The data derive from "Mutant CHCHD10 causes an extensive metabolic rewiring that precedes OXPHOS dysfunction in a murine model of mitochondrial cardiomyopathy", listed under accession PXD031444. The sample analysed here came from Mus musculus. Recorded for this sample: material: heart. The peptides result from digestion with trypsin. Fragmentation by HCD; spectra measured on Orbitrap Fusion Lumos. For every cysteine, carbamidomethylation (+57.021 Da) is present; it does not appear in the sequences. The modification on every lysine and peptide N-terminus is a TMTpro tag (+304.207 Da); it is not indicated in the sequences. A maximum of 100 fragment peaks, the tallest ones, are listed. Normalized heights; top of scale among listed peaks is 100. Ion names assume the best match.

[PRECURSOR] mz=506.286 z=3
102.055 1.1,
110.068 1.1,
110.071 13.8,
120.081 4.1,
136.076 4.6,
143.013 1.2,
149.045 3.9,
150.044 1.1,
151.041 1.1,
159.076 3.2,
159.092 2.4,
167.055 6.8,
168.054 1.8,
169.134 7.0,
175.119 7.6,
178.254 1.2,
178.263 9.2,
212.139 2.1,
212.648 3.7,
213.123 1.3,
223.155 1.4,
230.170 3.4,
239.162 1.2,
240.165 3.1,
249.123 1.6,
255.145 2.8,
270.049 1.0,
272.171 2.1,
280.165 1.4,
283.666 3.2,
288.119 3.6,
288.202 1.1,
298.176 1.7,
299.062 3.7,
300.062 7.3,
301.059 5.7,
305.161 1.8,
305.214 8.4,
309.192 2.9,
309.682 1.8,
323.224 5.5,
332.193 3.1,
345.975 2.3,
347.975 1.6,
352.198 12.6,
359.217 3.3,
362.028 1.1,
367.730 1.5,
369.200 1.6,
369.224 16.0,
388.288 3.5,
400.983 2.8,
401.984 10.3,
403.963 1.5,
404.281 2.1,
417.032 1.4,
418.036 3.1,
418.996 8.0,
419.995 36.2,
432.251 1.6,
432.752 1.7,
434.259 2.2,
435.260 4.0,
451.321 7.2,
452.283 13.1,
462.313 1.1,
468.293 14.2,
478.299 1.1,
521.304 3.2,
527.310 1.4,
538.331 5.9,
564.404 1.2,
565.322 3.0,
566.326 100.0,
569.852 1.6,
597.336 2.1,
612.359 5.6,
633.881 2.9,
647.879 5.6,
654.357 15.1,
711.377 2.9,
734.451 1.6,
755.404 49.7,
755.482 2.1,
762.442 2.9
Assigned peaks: 102.055 Imm-E, 120.081 Imm-F, 159.076 int TG, 175.119 y1, 255.145 y2-NH3, 272.171 y2, 280.165 int PVT-H2O, 288.119 int TGE, 298.176 int PVT, 305.214 cleaved tag, 352.198 y3-NH3, 369.200 y7-H2O^2+, 369.224 y3, 452.283 b1, 468.293 y4, 538.331 a2, 566.326 b2, 597.336 y5, 654.357 y6, 734.451 a4, 755.404 y7, 762.442 b4
Matches:
* FNPVTGEVPPR (99%)
Mods: only the fixed ones | Formula: C63[13C]7H110N16[15N]2O19 | Bond coverage: 9 of 10